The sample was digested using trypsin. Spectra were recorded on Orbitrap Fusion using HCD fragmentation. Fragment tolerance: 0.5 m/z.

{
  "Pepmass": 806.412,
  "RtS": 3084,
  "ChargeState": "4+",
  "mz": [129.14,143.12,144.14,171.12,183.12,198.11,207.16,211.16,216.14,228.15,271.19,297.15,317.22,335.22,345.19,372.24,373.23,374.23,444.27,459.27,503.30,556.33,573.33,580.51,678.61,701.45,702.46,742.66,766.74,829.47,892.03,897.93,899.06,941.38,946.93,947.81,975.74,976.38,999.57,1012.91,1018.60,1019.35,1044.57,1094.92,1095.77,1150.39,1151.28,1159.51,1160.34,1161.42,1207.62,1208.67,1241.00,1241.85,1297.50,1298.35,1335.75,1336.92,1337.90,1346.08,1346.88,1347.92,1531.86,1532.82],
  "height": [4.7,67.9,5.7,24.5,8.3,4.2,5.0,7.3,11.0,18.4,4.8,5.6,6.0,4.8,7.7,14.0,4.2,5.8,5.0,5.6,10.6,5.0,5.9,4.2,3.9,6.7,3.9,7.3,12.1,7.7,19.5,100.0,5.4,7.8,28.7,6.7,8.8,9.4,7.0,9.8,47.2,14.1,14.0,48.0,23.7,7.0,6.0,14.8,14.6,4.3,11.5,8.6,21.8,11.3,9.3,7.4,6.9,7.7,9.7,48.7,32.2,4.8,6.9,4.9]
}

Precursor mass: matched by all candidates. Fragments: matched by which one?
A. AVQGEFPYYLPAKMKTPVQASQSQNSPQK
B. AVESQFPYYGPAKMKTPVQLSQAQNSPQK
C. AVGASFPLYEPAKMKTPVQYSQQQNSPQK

Best fit: C
The b and y ions that match come to 9 for A, 7 for B and 22 for C.

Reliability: 99%
Assignments: 129.14 [y1-H2O], 143.12 [a2], 171.12 [b2], 228.15 [b3], 271.19 [a4], 372.24 [y3], 373.23 [y3 13C], 459.27 [y4], 556.33 [y5-NH3], 573.33 [y5], 701.45 [y6], 702.46 [y6 13C], 829.47 [y7], 897.93 [y23+++], 946.93 [y16++ or y24+++], 975.74 [y25+++], 1018.60 [y27+++], 1044.57 [y9], 1094.92 [y19++], 1159.51 [y20++], 1207.62 [y10], 1208.67 [y10 13C], 1241.00 [y21++], 1297.50 [y22++], 1335.75 [y11], 1346.08 [y23++], 1531.86 [y13], 1532.82 [y13 13C]